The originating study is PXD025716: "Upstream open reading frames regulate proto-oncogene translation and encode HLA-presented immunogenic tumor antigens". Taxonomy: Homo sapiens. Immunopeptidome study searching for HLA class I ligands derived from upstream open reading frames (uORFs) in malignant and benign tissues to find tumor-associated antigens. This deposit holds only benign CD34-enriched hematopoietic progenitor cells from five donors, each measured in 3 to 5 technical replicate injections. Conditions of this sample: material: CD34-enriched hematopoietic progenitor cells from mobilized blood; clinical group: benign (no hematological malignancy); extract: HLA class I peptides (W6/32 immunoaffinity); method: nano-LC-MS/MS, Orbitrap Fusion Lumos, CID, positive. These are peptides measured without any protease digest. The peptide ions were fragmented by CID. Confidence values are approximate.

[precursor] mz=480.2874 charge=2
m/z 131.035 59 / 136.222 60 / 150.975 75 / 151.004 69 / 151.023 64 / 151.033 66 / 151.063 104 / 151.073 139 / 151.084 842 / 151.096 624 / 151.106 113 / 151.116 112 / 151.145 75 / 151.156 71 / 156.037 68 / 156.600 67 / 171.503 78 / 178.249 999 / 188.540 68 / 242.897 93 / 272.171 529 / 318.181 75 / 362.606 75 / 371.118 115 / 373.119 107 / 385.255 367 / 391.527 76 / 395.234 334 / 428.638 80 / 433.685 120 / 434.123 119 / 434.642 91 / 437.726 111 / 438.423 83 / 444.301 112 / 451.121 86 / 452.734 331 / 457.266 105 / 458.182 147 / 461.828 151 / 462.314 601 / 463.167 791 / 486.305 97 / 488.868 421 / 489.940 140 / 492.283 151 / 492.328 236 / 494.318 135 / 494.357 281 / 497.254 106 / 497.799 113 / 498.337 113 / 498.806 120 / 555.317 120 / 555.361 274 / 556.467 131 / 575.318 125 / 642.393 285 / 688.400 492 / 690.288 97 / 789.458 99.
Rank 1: GLFSGLIPR (near certain)
Modified residues: none | Chemical formula: C45H74N12O11 | Precursor error: +0.3 ppm | Share of listed intensity explained: 22% | Bonds covered: 6 of 8 | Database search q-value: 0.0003 | Species: Homo sapiens
Ion assignments:
mz,ion
272.171,y2 +PR
385.255,y3 +I
498.337,y4 +L
555.361,y5 +G
642.393,y6 +S
789.458,y7 +F
395.234,y7^2
318.181,b3 +GLF
575.318,b6 +SGL
688.400,b7 +I